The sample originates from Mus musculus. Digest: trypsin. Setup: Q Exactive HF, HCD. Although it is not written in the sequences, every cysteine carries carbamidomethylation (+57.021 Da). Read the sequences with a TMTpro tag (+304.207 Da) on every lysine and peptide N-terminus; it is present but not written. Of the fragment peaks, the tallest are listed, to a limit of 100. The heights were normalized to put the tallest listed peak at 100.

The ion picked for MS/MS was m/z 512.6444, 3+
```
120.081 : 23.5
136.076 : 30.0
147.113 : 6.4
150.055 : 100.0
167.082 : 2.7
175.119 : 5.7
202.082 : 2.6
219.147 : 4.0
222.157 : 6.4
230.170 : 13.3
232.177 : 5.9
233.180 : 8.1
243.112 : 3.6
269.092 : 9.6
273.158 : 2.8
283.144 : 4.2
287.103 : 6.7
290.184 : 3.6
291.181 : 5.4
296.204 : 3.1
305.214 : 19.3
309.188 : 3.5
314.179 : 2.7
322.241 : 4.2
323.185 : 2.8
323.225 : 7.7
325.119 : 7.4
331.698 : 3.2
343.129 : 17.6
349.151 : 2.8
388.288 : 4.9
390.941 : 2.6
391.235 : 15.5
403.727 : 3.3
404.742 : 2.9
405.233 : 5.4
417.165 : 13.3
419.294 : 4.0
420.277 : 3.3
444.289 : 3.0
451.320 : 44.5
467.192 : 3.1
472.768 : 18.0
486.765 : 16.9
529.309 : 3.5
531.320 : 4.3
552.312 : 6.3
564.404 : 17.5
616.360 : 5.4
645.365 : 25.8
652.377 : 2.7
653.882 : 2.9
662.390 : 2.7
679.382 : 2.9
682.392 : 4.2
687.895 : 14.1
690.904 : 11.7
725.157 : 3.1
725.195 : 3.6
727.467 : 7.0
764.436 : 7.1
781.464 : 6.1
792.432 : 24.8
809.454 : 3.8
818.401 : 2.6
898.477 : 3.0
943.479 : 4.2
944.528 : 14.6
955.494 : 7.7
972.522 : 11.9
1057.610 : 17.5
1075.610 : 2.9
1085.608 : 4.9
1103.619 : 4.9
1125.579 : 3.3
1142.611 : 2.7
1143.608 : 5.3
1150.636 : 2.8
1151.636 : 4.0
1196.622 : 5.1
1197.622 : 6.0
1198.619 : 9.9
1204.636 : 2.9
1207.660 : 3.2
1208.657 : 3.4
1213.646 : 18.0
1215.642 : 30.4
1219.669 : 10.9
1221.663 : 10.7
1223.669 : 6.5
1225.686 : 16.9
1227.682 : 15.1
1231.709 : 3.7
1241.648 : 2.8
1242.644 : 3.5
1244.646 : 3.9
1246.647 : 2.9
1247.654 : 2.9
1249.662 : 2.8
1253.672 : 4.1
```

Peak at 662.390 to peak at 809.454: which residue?
Peak-to-peak difference 147.064; matches phenylalanine (F), residue mass 147.068.

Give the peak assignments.
451.320 is y1; 564.404 is y2; 727.467 is y3; 1075.610 is y6; 662.390 is b3; 331.698 is b3^2; 809.454 is b4; 405.233 is b4^2; 972.522 is b5; 486.765 is b5^2; 1085.608 is b6; 529.309 is y6-18^2; 531.320 is b2-17; 645.365 is b3-17; 323.185 is b3-17^2; 792.432 is b4-17; 955.494 is b5-17; 781.464 is a4; 944.528 is a5; 1057.610 is a6; 349.151 is internal SNF; 120.081 is immonium F; 136.076 is immonium Y; 305.214 is intact tag

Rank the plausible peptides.
RSNFYIK (prob. 95%)

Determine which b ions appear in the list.
b3, b4, b5 and b6.

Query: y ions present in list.
y1, y2, y3 and y6.

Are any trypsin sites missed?
1, C-terminal to R1.